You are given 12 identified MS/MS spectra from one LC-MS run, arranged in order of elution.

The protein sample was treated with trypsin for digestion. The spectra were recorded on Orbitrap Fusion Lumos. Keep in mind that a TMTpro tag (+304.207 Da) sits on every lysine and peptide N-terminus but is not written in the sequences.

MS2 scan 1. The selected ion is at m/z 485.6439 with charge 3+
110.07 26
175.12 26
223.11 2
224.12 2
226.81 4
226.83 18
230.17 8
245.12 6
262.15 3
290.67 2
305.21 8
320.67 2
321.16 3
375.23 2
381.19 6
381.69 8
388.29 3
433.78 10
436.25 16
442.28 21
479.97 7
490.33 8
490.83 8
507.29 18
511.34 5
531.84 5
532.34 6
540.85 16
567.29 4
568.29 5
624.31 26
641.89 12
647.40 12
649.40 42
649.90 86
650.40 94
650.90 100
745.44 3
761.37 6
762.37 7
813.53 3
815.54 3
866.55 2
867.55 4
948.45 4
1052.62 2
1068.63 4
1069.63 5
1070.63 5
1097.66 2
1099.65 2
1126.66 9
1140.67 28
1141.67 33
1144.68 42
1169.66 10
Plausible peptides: {"EKLTISR": "highly likely"}
Chemical formula: C52[13C]14H117N13[15N]4O18
Theoretical neutral mass: 1453.9114 Da
Mass error: -1.0 ppm
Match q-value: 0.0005
Fragment annotation: y1+ (175.12), b4++ (540.85), b2++ (433.78), b3++ M+1 (490.83), b3++ (490.33), intact tag (305.21), y2-NH3+ (245.12), b4-H2O++ M+1 (532.34), y6++ (511.34), b4-H2O++ (531.84), y2+ (262.15), y3+ (375.23), b2+ (866.55)

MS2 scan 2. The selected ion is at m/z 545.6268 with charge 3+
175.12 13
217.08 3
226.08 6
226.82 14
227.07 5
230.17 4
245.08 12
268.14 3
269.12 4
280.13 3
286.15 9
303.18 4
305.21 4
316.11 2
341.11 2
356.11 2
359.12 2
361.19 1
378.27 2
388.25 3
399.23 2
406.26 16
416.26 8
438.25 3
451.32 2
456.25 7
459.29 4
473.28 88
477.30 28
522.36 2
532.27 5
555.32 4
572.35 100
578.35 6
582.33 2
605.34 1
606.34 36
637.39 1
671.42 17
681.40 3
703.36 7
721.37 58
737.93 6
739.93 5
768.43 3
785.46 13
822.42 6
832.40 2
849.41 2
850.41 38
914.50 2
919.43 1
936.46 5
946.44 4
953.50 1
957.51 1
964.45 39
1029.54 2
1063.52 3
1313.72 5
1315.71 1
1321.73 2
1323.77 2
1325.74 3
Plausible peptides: {"TAEDENVVGLQR": "almost certain"}
Chemical formula: C62[13C]7H116N18[15N]2O25
Theoretical neutral mass: 1633.8596 Da
Mass error: -0.6 ppm
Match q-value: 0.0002
Fragment annotation: y5+ (572.35), y4+ (473.28), b4+ (721.37), b6+ (964.45), b5+ (850.41), b3+ (606.34), b2+ (477.30), y6+ (671.42), b1+ (406.26), y1+ (175.12), y7+ (785.46), int(ED) (245.08), y2-NH3+ (286.15), y3+ (416.26), y4-NH3+ (456.25), b4-H2O+ (703.36), a5+ (822.42), a3+ (578.35), int(ED-H2O) (227.07), a6+ (936.46), y5-NH3+ (555.32), y2+ (303.18), b2-H2O+ (459.29), b6-H2O+ (946.44), intact tag (305.21), y7-NH3+ (768.43), b7+ (1063.52), int(ED-CO) (217.08), int(DEN-H2O) (341.11), y9+ (1029.54), y8+ (914.50), int(DEN) (359.12), y3-NH3+ (399.23), a1+ (378.27), b5-H2O+ (832.40), int(AED) (316.11)

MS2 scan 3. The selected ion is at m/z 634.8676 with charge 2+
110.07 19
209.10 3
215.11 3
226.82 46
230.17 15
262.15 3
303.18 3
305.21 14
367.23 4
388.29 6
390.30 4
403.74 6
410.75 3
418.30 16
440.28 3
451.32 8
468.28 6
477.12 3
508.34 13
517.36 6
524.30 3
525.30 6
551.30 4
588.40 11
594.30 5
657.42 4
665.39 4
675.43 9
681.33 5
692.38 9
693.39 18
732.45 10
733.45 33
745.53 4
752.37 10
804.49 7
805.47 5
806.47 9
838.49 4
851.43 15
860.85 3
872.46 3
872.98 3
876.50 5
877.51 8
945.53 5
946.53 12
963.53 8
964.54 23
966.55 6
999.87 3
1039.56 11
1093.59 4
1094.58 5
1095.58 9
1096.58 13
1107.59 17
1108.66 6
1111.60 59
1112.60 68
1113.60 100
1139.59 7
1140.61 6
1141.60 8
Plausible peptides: {"LVASYQAGR": "highly likely"}
Chemical formula: C50[13C]7H94N14[15N]2O16
Theoretical neutral mass: 1267.7209 Da
Mass error: -0.2 ppm
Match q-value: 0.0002
Fragment annotation: b1+ (418.30), y8+ (851.43), intact tag (305.21), b3+ (588.40), y7+ (752.37), b4+ (675.43), b6+ (966.55), b2+ (517.36), y5+ (594.30), y6+ (681.33), b5+ (838.49), a1+ (390.30), b4-H2O+ (657.42), y2-NH3+ (215.11), y3+ (303.18)
Probable co-eluting peptide: YGPALASHAPQGK, charge 3, m/z 635.70; its peaks: y1+ (451.32), y2+ (508.34), b2+ (525.30), b4+ (693.39), y4+ (733.45), y5+ (804.49), b5+ (806.47), b6+ (877.51), b7+ (964.54)

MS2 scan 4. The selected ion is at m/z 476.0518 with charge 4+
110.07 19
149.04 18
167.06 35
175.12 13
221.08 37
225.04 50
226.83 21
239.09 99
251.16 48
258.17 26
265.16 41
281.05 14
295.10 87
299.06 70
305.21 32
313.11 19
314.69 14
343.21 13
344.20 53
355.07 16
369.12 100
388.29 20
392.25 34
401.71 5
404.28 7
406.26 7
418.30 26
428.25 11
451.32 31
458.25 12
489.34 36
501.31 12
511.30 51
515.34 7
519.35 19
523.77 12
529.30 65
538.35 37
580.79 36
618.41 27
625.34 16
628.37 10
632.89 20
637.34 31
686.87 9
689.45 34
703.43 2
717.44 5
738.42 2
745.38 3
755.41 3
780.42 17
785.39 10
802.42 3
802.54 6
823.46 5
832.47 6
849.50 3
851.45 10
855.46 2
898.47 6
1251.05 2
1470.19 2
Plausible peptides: {"IAIDDKVSK": "highly likely"}
Chemical formula: C67[13C]21H152N14[15N]6O24
Theoretical neutral mass: 1900.1815 Da
Mass error: -1.8 ppm
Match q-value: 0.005
Fragment annotation: y2+ (538.35), b2+ (489.34), intact tag (305.21), y1+ (451.32), b1+ (418.30), b6++ (632.89), b5+ (832.47), b4+ (717.44)
Probable co-eluting peptide: TIVALNPAPAR, charge 3, m/z 476.30; its peaks: y1+ (175.12), y3+ (343.21), y5+ (511.30), b2+ (519.35), b3+ (618.41), y6+ (625.34), b4+ (689.45), b5+ (802.54)

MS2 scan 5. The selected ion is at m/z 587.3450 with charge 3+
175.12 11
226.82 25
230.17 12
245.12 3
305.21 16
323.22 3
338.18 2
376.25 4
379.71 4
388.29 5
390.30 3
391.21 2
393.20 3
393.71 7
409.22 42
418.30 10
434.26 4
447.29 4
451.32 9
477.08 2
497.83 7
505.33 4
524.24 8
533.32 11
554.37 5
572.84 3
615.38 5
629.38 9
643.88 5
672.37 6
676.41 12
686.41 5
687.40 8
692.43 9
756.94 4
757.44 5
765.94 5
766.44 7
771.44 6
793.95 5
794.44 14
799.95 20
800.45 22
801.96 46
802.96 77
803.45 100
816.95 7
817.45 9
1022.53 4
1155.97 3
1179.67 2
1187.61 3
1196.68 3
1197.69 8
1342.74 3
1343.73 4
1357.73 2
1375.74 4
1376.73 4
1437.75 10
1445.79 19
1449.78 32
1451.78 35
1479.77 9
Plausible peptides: {"LSGKIEDFSR": "highly likely"}
Chemical formula: C66[13C]14H132N16[15N]4O23
Theoretical neutral mass: 1759.0125 Da
Mass error: +0.4 ppm
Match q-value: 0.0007
Fragment annotation: y3+ (409.22), intact tag (305.21), b7++ (676.41), y1+ (175.12), b1+ (418.30), y4+ (524.24), b4++ (497.83), b5++ (554.37), y9+ M+1 (1343.73), b2+ (505.33), y9+ (1342.74), y2-NH3+ (245.12), a1+ (390.30), y3-H2O+ (391.21)

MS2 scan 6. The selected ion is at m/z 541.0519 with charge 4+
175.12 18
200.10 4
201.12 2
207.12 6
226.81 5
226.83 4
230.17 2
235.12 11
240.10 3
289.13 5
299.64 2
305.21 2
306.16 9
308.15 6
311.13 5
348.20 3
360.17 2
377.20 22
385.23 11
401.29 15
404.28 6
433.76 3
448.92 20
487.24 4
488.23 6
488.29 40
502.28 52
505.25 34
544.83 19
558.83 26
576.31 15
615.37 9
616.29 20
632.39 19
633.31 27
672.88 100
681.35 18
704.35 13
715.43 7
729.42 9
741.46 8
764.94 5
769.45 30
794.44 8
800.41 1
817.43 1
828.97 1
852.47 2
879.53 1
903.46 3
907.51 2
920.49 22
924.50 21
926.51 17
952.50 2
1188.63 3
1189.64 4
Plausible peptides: {"VVEHPHILDIAQQAMR": "almost certain"}
Chemical formula: C89[13C]7H158N26[15N]2O26S
Theoretical neutral mass: 2160.1798 Da
Mass error: -0.6 ppm
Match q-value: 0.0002
Fragment annotation: b9++ (672.88), b6++ (502.28), y4+ (505.25), b4+ (769.45), y5+ (633.31), b7++ (558.83), y3+ (377.20), y5-NH3+ (616.29), b9+++ (448.92), b3+ (632.39), y1+ (175.12), int(PHILD) (576.31), y6+ (704.35), int(HP) (235.12), b4++ (385.23), b10++ (729.42), b8++ (615.37), y2+ (306.16), a4+ (741.46), b1+ (404.28), int(HP-CO) (207.12), y4-NH3+ (488.23), b11++ (764.94), y2-NH3+ (289.13), y4-H2O+ (487.24), int(AQ) (200.10), b5++ (433.76), int(PHI) (348.20), intact tag (305.21), y3-NH3+ (360.17), y7+ (817.43), y7-NH3+ (800.41), b12++ (828.97)

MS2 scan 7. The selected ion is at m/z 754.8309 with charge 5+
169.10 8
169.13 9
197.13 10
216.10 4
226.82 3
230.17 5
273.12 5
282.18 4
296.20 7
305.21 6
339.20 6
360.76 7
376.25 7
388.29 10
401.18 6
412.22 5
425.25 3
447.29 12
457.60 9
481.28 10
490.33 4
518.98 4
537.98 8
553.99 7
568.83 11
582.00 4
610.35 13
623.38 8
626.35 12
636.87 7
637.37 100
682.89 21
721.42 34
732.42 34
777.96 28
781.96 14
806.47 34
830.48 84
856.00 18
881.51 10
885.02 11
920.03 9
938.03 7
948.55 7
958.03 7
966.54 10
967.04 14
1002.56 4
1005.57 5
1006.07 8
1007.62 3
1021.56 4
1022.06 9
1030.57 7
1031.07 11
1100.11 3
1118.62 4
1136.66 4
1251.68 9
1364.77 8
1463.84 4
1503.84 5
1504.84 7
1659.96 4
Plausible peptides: {"AAYSSGKPAIGVGAGNTPVVIDETADIKR": "almost certain"}
Chemical formula: C148[13C]21H280N38[15N]6O51
Theoretical neutral mass: 3769.1196 Da
Mass error: -0.4 ppm
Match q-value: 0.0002
Fragment annotation: b7++ (637.37), y12++ (830.48), b9++ (721.42), b11++ (806.47), y10++ (732.42), b10++ (777.96), y9++ (682.89), b12++ (856.00), y11++ (781.96), y15++ M+1 (967.04), b3+ (610.35), y8++ (626.35), b2+ (447.29), y7++ (568.83), y17++ M+1 (1031.07), y15++ (966.54), int(PV) (197.13), b14++ (920.03), int(PV-CO) (169.13), y17-NH3++ (1022.06), y8+ (1251.68), y9+ (1364.77), b16++ M+1 (1006.07), int(PA) (169.10), y12+++ (553.99), int(PVV) (296.20), y15-NH3++ (958.03), y17++ (1030.57), b15++ (948.55), b1+ (376.25), y3++ (360.76), y14++ (938.03), intact tag (305.21), int(PAIG) (339.20), int(GNT) (273.12), b16++ (1005.57), int(NTPV) (412.22), y10+ (1463.84), y17-H2O++ (1021.56), int(NT) (216.10), y7+ (1136.66), int(PAI) (282.18), int(GK) (490.33), y12+ (1659.96), y6+ (1007.62), y19-NH3++ (1100.11)

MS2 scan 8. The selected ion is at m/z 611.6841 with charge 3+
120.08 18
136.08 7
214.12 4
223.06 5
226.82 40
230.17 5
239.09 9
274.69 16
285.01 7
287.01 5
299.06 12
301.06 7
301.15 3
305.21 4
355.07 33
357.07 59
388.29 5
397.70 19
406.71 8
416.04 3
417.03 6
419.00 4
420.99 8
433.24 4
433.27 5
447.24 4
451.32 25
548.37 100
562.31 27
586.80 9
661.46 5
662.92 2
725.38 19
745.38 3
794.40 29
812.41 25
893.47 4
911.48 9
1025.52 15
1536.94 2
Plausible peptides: {"GAEYSVNFLPK": "almost certain"}
Chemical formula: C73[13C]14H135N15[15N]4O23
Theoretical neutral mass: 1832.0329 Da
Mass error: -1.3 ppm
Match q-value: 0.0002
Fragment annotation: y2+ (548.37), b5-H2O+ (794.40), b3+ (562.31), y1+ (451.32), b5+ (812.41), b4+ (725.38), F immonium (120.08), y2++ (274.69), b7+ (1025.52), b6+ (911.48), Y immonium (136.08), y3+ (661.46), b2+ (433.27), intact tag (305.21), int(VN) (214.12), b6-H2O+ (893.47), int(SVN) (301.15)

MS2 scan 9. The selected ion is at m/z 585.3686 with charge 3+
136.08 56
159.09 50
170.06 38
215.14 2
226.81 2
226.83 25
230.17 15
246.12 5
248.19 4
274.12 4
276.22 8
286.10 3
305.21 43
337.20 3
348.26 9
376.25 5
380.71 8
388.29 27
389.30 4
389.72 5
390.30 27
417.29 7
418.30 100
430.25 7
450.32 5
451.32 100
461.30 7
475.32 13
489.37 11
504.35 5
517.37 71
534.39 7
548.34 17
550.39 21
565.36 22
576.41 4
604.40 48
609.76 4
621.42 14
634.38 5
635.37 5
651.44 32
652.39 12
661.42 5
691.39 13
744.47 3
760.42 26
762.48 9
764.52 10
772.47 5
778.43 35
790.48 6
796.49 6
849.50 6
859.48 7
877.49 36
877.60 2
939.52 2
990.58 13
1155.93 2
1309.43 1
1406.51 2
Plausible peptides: {"AVTDSVLITVK": "almost certain"}
Chemical formula: C67[13C]14H142N14[15N]4O23
Theoretical neutral mass: 1753.0846 Da
Mass error: -0.4 ppm
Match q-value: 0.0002
Fragment annotation: y1+ (451.32), intact tag (305.21), b6+ (877.49), b5+ (778.43), y3+ (651.44), b5-H2O+ (760.42), y2+ (550.39), b4+ (691.39), b7+ (990.58), b2+ (475.32), y4+ (764.52), a1+ (348.26), b6-H2O+ (859.48), a6+ (849.50), b1+ (376.25), y5+ (877.60)

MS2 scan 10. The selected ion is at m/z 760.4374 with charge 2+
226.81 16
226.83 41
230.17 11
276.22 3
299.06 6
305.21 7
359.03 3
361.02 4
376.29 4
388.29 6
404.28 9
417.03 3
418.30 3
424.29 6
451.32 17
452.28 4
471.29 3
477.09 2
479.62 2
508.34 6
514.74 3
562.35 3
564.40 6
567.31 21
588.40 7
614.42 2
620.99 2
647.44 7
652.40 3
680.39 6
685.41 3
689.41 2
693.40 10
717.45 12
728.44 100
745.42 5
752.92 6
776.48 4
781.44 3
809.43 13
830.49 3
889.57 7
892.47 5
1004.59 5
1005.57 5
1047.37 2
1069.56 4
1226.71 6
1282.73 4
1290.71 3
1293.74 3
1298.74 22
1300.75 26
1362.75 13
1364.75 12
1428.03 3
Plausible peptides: {"FDLEM[+15.9949]LK": "almost certain"}
Chemical formula: C57[13C]14H116N10[15N]4O19S
Theoretical neutral mass: 1518.8613 Da
Mass error: -0.7 ppm
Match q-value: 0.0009
Fragment annotation: precursor-CH4SO++ (728.44), b2+ (567.31), y1+ (451.32), b4+ (809.43), intact tag (305.21), y3-CH4SO+ (647.44), y5-CH4SO+ (889.57), y2+ (564.40), a1+ (424.29), b3+ (680.39), b5-CH4SO+ (892.47), y6-CH4SO+ (1004.59), b1+ (452.28), b6+ (1069.56), y4-CH4SO+ (776.48), a4+ (781.44), a3+ (652.40)

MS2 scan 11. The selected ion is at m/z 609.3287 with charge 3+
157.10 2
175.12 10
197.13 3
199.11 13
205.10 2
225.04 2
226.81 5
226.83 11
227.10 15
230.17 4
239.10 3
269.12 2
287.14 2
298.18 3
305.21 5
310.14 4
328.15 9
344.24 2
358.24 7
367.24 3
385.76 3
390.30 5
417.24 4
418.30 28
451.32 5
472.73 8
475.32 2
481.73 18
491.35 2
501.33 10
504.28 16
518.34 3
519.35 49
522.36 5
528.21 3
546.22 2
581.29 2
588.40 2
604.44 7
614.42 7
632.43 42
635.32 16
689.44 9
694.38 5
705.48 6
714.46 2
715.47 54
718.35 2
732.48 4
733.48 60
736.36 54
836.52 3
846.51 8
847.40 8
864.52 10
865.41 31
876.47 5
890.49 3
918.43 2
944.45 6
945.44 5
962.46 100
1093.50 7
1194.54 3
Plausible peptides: {"LTLTMPETMSIER": "almost certain"}
Chemical formula: C72[13C]7H137N17[15N]2O25S2
Theoretical neutral mass: 1824.9650 Da
Mass error: -0.4 ppm
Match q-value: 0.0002
Fragment annotation: y8+ (962.46), b4+ (733.48), y6+ (736.36), b4-H2O+ (715.47), b2+ (519.35), b3+ (632.43), y7+ (865.41), b1+ (418.30), y8++ (481.73), y4+ (504.28), y5+ (635.32), int(PE) (227.10), int(PE-CO) (199.11), b2-H2O+ (501.33), b5+ (864.52), y1+ (175.12), int(PET) (328.15), y7-H2O+ (847.40), b5-H2O+ (846.51), y8-H2O++ (472.73), b3-H2O+ (614.42), a3+ (604.44), y9+ (1093.50), y8-H2O+ (944.45), a4+ (705.48), y8-NH3+ (945.44), a1+ (390.30), intact tag (305.21), int(PET-H2O) (310.14), y3+ (417.24), y10+ (1194.54), a5+ (836.52), y2-NH3+ (287.14), y6-H2O+ (718.35), a2+ (491.35), int(PETMS) (546.22)

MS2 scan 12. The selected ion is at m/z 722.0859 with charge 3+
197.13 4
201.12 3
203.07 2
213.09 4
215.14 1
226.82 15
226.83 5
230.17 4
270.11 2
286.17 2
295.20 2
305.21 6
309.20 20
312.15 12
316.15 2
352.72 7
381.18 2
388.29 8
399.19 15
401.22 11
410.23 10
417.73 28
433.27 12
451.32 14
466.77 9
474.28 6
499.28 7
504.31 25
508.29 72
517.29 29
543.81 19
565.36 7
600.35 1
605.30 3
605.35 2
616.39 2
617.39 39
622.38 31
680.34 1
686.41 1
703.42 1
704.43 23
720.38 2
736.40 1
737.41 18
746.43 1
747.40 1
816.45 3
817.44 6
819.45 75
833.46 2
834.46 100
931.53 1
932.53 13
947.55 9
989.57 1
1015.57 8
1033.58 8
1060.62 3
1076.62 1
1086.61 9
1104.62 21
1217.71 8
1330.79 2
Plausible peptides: {"QALSDITAILPDGNK": "almost certain"}
Chemical formula: C83[13C]14H164N20[15N]4O30
Theoretical neutral mass: 2163.2396 Da
Mass error: -1.7 ppm
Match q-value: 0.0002
Fragment annotation: y5+ (834.46), b5+ (819.45), b3+ (617.39), y3+ (622.38), y5++ (417.73), b2+ (504.31), b4+ (704.43), b8+ (1104.62), y4+ (737.41), y1+ (451.32), b6+ (932.53), b1+ (433.27), y6+ (947.55), b8-H2O+ (1086.61), b7-H2O+ (1015.57), b7+ (1033.58), b9+ (1217.71), y2+ (565.36), y6++ (474.28), intact tag (305.21), y5-NH3+ (817.44), int(IT-H2O) (197.13), int(PD) (213.09), y5-H2O+ (816.45), int(LS) (201.12), int(SD) (203.07), y4-NH3+ (720.38), int(LSD) (316.15), int(ITA) (286.17), b10+ (1330.79), y3-NH3+ (605.35), int(PDG) (270.11), a8+ (1076.62), int(IT) (215.14), b4-H2O+ (686.41)